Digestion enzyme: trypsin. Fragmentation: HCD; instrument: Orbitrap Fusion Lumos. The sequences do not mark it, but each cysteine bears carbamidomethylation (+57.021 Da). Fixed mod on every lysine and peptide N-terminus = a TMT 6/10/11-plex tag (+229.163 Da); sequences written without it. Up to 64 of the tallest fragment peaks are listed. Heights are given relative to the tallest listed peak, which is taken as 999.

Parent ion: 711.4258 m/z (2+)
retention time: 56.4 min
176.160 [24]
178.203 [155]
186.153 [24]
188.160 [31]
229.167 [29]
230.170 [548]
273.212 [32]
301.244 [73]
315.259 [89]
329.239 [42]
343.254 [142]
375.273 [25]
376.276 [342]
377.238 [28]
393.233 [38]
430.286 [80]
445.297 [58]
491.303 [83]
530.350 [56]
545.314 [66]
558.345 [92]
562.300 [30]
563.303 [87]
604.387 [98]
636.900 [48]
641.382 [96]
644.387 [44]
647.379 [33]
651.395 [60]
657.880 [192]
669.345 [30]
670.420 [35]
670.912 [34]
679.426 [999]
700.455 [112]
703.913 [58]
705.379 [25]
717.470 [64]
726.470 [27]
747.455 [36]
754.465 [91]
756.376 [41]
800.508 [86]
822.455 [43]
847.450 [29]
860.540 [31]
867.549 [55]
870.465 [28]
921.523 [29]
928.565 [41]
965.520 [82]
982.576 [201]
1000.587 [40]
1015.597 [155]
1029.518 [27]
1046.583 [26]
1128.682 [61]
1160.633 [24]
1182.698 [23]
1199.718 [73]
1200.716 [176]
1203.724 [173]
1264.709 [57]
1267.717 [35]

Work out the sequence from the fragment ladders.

Precursor m/z 711.4258 at 2+ works out to 1420.837 Da neutral mass.

In the y series, reading runs from the C-terminus and begins at water plus a proton (19.018):
y1 376.276: +357.258 = K(+229.16)
y2 491.303: +115.027 = D
y3 604.387: +113.084 = L/I
y4 717.470: +113.083 = L/I
The last y ion falls 704.37 short of MH+, which corresponds to a gap (residues unknown)

For the b series, read from the N-terminus and start from a proton (1.007):
b1 343.254: +342.247 = L/I with the terminal +229.16
b2 430.286: +87.032 = S
b3 558.345: +128.059 = Q
b4 705.379: +147.034 = M(+15.99)
b? 1046.583: +341.204 = a gap (residues unknown)
(MH+ - H2O) less the final b ion: 357.25 = K(+229.16)

The peptide comes out as LSQM(ox)ILDK, calculated mass 1420.837 Da. Telling L from I takes more than these masses.

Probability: 99%
Fragment matches: 230.17: cleaved tag, 315.26: a(1), 343.25: b(1), 376.28: y(1), 430.29: b(2), 491.30: y(2), 530.35: a(3), 558.35: b(3), 604.39: y(3), 641.38: b(4)-CH4SO, 679.43: precursor-CH4SO 2+, 705.38: b(4), 717.47: y(4), 754.47: b(5)-CH4SO, 800.51: y(5)-CH4SO, 867.55: b(6)-CH4SO, 928.57: y(6)-CH4SO, 982.58: b(7)-CH4SO, 1015.60: y(7)-CH4SO, 1046.58: b(7)